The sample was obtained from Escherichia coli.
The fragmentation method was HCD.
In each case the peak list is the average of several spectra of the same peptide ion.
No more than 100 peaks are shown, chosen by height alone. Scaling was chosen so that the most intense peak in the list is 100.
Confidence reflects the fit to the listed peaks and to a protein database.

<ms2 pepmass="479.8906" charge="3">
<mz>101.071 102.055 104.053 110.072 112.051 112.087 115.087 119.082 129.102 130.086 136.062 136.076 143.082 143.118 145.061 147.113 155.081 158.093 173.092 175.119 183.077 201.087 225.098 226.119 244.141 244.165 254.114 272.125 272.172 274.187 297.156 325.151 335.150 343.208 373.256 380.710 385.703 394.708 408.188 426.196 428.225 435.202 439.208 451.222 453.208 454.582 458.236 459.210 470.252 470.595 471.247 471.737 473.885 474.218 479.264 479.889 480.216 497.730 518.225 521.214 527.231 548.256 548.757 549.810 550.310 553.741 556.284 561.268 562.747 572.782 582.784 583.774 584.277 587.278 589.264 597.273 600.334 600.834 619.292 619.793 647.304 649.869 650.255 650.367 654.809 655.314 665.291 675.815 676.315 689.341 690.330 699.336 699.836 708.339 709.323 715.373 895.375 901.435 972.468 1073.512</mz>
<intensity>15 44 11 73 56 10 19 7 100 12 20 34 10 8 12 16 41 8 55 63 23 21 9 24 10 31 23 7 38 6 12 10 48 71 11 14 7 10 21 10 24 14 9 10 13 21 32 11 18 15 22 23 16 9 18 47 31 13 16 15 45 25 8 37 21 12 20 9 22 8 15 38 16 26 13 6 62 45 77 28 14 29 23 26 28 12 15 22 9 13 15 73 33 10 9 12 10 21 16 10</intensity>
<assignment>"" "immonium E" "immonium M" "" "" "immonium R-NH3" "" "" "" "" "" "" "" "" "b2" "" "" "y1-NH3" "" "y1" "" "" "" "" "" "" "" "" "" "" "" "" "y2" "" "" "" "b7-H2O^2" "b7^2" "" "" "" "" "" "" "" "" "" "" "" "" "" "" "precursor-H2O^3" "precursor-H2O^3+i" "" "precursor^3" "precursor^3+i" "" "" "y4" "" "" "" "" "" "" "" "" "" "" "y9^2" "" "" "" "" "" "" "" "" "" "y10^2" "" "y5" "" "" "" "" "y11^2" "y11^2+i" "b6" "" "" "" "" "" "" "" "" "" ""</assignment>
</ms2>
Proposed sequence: SGEMRKVEADC[+57.0215]R [0.90]
Chemical formula: C55H96N20O21S2
Theoretical neutral mass: 1436.6500 Da
Explained intensity: 18%
Bonds covered: 8 of 11
Taxon: Escherichia coli
Stretches of unproven order: M4-K6, A9-D10